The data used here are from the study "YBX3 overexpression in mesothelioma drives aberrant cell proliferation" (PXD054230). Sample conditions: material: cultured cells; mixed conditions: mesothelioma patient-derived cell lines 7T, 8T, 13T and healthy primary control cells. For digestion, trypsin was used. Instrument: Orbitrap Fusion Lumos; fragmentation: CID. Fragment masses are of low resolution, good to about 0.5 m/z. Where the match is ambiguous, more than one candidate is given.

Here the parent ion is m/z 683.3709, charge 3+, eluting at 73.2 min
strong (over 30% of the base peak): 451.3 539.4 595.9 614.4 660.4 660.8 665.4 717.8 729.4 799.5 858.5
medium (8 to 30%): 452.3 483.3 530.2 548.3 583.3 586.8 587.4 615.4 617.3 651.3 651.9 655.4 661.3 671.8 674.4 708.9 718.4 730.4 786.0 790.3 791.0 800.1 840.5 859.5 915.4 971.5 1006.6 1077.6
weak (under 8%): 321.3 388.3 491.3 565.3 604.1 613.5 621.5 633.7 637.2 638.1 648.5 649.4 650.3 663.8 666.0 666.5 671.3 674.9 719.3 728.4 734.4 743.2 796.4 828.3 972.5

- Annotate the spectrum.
    451.3 y1 +K(tmtpro)
  614.4 y2 +Y
  729.4 y3 +D
  858.5 y4 +E
  971.5 y5 +L
  649.4 b3 +TDK(tmtpro)
  1006.6 b6 +LDE
  1077.6 b7 +A
  539.4 b7^2
  595.9 b8^2 +L
  660.4 b9^2 +E
  717.8 b10^2 +D
  799.5 b11^2 +Y
  840.5 y4-18
  530.2 b7-18^2
  651.3 b9-18^2
  708.9 b10-18^2
  586.8 y7^2 or b8-18^2
  452.3 y1 iso1
  615.4 y2 iso1
  730.4 y3 iso1
  972.5 y5 iso1

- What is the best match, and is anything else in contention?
  - TDK(tmtpro)LDEALEDYK(tmtpro), probability 0.99

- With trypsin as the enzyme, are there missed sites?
  After K3; 1 in total.